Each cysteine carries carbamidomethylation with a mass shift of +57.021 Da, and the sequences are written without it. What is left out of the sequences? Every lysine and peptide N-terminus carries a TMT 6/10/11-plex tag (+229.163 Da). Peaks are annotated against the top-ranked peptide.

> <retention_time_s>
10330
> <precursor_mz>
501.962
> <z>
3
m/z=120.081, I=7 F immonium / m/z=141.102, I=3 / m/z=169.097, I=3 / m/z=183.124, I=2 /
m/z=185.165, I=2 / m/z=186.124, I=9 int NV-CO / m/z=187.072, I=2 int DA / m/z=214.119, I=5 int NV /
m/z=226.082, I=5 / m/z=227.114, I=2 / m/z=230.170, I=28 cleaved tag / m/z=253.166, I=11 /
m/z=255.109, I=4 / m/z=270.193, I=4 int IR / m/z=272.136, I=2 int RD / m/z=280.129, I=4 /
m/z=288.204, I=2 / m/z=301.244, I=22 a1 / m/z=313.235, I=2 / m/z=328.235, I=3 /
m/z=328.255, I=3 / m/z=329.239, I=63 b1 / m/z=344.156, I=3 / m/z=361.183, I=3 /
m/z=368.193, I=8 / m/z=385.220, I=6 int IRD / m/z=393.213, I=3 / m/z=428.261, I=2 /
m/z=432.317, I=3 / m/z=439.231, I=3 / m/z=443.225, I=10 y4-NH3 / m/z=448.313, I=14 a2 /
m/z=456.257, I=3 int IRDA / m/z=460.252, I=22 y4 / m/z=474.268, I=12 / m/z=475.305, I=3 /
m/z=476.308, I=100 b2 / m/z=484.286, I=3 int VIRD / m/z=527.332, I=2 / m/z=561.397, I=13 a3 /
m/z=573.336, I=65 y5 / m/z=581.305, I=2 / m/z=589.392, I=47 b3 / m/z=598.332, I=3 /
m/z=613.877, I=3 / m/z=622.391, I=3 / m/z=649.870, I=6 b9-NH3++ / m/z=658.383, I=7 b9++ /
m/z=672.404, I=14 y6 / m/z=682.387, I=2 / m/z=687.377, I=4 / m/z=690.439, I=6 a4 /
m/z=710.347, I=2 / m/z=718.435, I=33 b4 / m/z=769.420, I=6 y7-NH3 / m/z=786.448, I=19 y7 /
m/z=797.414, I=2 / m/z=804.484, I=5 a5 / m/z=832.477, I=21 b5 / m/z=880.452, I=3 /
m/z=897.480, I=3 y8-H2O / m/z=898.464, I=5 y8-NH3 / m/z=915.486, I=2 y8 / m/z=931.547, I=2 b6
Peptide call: VFLENVIRDAV, firm, 99%
Calculated mass: 1502.8660 Da | Explained intensity: 83% | Cleavages seen: 8 of 10 | Organism: Homo sapiens | Peptide ends: one end was not made by the enzyme

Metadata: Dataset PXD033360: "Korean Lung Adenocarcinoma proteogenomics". The sample is from Homo sapiens. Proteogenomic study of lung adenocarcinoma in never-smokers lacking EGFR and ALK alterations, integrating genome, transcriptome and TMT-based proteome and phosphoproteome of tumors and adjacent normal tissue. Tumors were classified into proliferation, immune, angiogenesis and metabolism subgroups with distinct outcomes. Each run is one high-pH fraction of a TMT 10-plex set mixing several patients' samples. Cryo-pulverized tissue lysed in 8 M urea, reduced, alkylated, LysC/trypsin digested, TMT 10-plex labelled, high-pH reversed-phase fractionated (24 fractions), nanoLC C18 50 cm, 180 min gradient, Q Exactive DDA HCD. The sample: material: lung tissue; clinical group: never-smoker lung adenocarcinoma without EGFR or ALK alteration; extract: tryptic peptides, high-pH reversed-phase fraction, global proteome; fraction: 16. Proteolysis: trypsin. Mass spectrometer: Q Exactive. Fragmentation method: HCD.